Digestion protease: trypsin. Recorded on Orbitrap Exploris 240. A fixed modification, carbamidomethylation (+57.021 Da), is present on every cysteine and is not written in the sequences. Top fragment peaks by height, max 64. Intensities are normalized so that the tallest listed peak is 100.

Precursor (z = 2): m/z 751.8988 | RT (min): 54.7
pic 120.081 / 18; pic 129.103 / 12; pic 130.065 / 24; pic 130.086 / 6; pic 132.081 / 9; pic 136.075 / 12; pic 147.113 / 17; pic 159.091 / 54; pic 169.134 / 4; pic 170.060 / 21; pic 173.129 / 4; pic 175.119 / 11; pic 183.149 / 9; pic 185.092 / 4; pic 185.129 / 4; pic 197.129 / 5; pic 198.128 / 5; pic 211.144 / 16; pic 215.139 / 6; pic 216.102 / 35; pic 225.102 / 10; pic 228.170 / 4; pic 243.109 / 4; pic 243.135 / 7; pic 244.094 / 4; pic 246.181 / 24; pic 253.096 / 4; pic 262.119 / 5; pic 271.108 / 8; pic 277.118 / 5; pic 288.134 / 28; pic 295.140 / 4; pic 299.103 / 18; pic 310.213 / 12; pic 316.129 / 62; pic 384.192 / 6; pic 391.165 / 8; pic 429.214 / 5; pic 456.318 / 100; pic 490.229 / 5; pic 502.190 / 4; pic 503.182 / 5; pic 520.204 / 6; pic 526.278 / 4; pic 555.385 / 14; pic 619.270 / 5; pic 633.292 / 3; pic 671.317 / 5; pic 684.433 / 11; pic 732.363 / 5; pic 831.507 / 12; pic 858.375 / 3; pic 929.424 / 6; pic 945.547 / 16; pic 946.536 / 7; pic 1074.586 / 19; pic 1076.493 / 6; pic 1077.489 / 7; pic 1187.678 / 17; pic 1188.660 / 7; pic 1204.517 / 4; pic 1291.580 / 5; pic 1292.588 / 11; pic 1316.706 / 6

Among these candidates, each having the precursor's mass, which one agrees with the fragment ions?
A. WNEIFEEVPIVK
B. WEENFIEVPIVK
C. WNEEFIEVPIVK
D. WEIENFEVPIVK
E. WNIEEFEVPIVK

It's D: WEIENFEVPIVK. Count the b and y ions that match: 6 for A, 8 for B, 6 for C, 12 for D and 7 for E.

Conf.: 99%
Fragment annotation: 147.113 y1, 246.181 y2, 456.318 y4, 555.385 y5, 684.433 y6, 831.507 y7, 945.547 y8, 1074.586 y9, 1187.678 y10, 1316.706 y11, 316.129 b2, 429.214 b3, 129.103 y1-18, 130.086 y1-17, 228.170 y2-18, 288.134 a2, 169.134 int(VP-28), 183.149 int(PI-28), 197.129 int(VP), 211.144 int(PI), 215.139 int(EI-28), 243.135 int(EI), 244.094 int(EN), 262.119 int(NF), 277.118 int(FE), 310.213 int(VPI), 490.229 int(NFEV), 520.204 int(ENFE), 120.081 imm(F), 159.091 imm(W)